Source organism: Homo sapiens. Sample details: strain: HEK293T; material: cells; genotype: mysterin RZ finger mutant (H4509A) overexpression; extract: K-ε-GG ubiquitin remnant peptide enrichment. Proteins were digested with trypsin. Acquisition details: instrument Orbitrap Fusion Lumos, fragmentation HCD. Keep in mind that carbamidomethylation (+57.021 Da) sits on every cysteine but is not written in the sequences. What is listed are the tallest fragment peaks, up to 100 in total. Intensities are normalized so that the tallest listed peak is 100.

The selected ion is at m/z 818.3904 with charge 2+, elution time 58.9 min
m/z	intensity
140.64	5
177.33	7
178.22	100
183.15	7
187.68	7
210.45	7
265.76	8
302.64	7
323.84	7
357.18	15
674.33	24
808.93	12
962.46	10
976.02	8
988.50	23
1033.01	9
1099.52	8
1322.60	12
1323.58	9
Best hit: K(gg)ACGNFGIPCELR, tentative
Fragment assignments: 674.33 y5 | 962.46 b8 | 1322.60 y11